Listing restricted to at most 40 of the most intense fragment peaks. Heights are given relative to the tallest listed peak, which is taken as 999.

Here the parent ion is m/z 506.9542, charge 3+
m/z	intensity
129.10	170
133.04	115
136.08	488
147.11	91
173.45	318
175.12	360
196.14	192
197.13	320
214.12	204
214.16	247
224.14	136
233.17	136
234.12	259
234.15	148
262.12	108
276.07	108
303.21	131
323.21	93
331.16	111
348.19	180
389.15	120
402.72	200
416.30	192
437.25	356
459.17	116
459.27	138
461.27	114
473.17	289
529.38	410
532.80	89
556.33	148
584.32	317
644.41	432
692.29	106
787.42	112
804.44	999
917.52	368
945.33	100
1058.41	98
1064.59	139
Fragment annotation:
  175.12 y1 +R
  303.21 y2 +K
  416.30 y3 +L
  529.38 y4 +L
  644.41 y5 +D
  804.44 y6 +C[Carbamidomethyl]
  402.72 y6²⁺
  917.52 y7 +L
  459.27 y7²⁺
  1064.59 y8 +F
  532.80 y8²⁺
  787.42 y6-NH3
  224.14 b2-H2O
  323.21 b3-H2O
  437.25 b4-H2O
  584.32 b5-H2O
  214.16 a2
  214.12 int(VN)
  234.12 int(NF-CO)
  262.12 int(NF)
  276.07 int(C[Carbamidomethyl]D)
  389.15 int(LC[Carbamidomethyl]D)
  133.04 imm C(cam)
Sequence: QLVNFLC[Carbamidomethyl]DLLKR
Conf.: 99%
Mods: carbamidomethylation on C7; Chemical formula: C68H115N19O18S; Error: +1.3 ppm; Intensity explained: 64%; Bonds covered: 8 of 11; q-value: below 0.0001; Protein match: Glycoprotein (HMPREF0397_0485, D5RBA0); Species: Fusobacterium nucleatum; Order not fixed by the main ion series: Q1-N4

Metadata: Organism: Fusobacterium nucleatum subsp. nucleatum ATCC 23726. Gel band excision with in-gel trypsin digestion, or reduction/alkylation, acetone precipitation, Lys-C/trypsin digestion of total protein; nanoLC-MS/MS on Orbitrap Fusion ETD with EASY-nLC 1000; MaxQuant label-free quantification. Sample details: strain: ATCC 23726; material: cells; genome: NZ_CP028109.1. Enzymatic digestion was performed using trypsin. Precursors were fragmented using HCD; instrument: Orbitrap Fusion.